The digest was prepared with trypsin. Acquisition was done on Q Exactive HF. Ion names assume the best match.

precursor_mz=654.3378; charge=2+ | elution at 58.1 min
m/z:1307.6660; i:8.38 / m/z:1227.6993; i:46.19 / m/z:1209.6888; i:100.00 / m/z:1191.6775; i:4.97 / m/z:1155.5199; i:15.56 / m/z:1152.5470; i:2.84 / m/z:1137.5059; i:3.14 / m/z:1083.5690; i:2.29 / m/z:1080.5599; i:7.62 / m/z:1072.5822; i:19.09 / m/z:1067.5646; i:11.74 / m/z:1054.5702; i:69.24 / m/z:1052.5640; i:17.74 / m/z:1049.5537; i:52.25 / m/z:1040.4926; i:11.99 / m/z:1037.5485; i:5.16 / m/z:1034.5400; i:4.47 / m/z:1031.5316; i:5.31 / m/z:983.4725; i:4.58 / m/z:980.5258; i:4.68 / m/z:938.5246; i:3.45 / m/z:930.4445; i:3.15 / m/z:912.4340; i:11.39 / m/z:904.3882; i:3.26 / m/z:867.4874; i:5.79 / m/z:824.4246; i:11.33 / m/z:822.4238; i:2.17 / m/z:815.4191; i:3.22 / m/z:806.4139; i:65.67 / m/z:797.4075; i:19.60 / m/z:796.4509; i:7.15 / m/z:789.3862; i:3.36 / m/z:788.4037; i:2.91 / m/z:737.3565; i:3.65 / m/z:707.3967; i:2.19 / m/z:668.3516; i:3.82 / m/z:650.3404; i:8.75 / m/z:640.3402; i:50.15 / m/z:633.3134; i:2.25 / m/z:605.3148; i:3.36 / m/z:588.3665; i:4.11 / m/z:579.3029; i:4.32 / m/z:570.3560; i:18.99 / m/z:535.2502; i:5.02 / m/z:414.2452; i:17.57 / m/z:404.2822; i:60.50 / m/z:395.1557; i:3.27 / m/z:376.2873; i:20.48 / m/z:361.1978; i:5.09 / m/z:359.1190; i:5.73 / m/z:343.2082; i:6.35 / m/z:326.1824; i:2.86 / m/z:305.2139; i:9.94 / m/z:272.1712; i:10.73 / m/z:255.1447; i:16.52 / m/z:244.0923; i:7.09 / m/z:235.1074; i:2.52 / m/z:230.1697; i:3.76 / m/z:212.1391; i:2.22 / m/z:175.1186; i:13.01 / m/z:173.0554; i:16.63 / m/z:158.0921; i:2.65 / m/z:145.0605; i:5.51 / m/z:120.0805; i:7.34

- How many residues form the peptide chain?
  Length: 9 residues.

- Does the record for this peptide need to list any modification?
  Yes, the peptide carries a TMTpro tag on the N-terminus and phosphorylation on S3.

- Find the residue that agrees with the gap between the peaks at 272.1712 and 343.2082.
  The gap amounts to 71.0370; the matching residue is alanine (A) at residue mass 71.0371.

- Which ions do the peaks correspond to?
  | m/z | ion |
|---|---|
| 175.1186 | y1 +R |
| 272.1712 | y2 +P |
| 343.2082 | y3 +A |
| 414.2452 | y4 +A |
| 640.3402 | y6 +PE |
| 904.3882 | y8 +PS[Phospho] |
| 404.2822 | b1 +[TMTpro]-V |
| 158.0921 | y1-NH3 |
| 255.1447 | y2-NH3 |
| 326.1824 | y3-NH3 |
| 806.4139 | y8-H3PO4 |
| 570.3560 | b3-H3PO4 |
| 796.4509 | b5-H3PO4 |
| 867.4874 | b6-H3PO4 |
| 938.5246 | b7-H3PO4 |
| 376.2873 | a1 |
| 1307.6660 | prec |
| 305.2139 | cleaved tag |

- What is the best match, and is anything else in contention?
  1) [TMTpro]-VPS[Phospho]PEAAPR - 99%